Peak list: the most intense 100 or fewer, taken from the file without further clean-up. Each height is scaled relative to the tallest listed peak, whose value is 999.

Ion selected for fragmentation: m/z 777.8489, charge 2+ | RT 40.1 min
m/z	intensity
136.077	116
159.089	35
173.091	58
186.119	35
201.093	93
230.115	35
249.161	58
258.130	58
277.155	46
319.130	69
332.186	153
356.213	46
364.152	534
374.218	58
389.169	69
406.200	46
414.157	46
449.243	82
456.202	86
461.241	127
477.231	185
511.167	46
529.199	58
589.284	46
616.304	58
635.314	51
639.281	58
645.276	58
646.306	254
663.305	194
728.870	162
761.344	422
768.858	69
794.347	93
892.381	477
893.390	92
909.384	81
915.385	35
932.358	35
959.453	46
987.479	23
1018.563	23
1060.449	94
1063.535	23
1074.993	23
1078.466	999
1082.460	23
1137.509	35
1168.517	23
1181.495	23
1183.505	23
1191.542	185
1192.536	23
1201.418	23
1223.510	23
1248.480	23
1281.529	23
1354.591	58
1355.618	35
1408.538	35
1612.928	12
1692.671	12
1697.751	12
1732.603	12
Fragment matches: y3+ 332.186, y4+ 461.241, y5+ 589.284, y6+ 646.306, y7+ 761.344, y8+ 892.381, y9+ 1078.466, y10+ 1191.542, y11+ 1354.591, b3+ 364.152, b4+ 477.231, b5+ 663.305, b6+ 794.347, b7+ 909.384, b10+ 1223.510, y9-H2O+ 1060.449, a2+ 173.091, a5+ 635.314, prec-H2O++ 768.858, int. YI-CO 249.161, int. YI 277.155, imm(Y) 136.077, imm(W) 159.089, y8+ isotope 893.390, y10+ isotope 1192.536
Best match: AEYIWMDGQEGQK
P(correct): 0.99
PTMs: none
Formula: C68H99N17O23S
Theoretical neutral mass: 1553.6820 Da
Error: +0.8 ppm
Backbone bonds with an ion: 9 of 12
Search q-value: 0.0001
Order not fixed by the main ion series: A1-E2, G11-K13

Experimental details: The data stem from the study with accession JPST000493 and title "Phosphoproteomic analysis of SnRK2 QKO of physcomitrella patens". Experimental condition: organism: Physcomitrella patens. Enzyme used for proteolysis: trypsin. For these measurements the instrument was TripleTOF 5600.